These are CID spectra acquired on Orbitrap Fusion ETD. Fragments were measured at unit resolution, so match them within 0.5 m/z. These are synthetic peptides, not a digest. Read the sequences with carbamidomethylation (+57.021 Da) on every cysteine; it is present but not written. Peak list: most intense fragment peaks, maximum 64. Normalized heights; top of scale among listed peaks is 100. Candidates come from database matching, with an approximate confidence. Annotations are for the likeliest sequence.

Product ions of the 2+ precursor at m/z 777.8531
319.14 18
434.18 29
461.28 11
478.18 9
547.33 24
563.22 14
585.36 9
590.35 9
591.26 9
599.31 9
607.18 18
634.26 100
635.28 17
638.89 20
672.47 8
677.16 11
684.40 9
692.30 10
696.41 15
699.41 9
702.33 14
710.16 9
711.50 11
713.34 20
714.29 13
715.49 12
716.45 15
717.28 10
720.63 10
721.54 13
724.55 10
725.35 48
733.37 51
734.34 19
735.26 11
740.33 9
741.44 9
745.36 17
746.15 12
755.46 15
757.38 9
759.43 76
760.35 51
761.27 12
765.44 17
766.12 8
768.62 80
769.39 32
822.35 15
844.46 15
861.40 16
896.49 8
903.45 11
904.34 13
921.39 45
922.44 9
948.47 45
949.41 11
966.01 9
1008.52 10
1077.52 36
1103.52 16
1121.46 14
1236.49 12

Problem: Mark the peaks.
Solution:
y3 +GRS 319.14
y4 +D 434.18
y5 +L 547.33
y6 +S 634.26
y7 +V 733.37
y8 +Q 861.40
y9 +S 948.47
y10 +E 1077.52
y12 2+ +AQ 638.89
y13 2+ +D 696.41
b4 478.18
b5 +E 607.18
b7 +SQ 822.35
b8 +V 921.39
b9 +S 1008.52
b10 +L 1121.46
b11 +D 1236.49
b13 2+ +GR 725.35
b6-NH3 677.16
b8-H2O 903.45
b8-NH3 904.34
b10-H2O 1103.52
precursor-H2O 2+ 768.62
y6 13C 635.28
y7 13C 734.34
b8 13C 922.44
y9 13C 949.41

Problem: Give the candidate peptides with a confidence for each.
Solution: YDAQESQVSLDGRS 99%